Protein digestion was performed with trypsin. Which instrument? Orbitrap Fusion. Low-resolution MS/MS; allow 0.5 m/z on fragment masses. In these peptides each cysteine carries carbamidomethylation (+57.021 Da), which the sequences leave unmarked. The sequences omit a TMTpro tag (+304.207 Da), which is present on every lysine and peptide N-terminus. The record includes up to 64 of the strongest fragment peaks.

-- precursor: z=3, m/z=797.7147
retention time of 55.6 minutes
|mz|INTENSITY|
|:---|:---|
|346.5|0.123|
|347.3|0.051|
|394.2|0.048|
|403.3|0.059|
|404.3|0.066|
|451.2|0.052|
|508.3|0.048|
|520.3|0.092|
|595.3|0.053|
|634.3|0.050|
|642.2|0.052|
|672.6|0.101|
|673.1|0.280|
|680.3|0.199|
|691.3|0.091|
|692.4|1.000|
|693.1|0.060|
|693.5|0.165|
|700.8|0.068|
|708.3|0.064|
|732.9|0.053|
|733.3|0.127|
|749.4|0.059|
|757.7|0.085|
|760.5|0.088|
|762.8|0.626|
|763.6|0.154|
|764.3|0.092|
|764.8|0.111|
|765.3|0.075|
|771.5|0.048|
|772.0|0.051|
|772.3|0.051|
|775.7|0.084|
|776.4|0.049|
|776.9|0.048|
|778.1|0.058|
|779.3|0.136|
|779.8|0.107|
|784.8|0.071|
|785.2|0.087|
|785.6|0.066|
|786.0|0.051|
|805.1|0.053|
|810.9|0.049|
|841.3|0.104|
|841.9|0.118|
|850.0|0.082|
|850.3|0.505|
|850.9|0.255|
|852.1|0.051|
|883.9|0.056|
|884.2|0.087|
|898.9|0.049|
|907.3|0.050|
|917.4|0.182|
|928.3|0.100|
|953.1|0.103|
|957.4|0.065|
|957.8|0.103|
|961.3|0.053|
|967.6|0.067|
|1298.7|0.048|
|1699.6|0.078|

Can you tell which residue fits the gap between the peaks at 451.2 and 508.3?
The separation is 57.1, consistent with glycine (G) at residue mass 57.0.

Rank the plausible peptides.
{"SQCPDGSTCCELPSGK": "99%"}

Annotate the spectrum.
y1 451.2
y2 508.3
y3 595.3
y4 692.4
y5^2 403.3
b2 520.3
b3 680.3
b12 1699.6
b12^2 850.3
b13^2 898.9
y6-17 917.4
b4-17 760.5
b11-18^2 784.8
b12-18^2 841.3
a4 749.4

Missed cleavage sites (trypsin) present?
Count: 0.

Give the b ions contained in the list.
b2, b3, b12 and b13.

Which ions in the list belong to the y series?
y1, y2, y3, y4 and y5.

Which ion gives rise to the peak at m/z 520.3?
That's b2 at m/z 520.3, in other words the first 2 residues (SQ), charge 1+.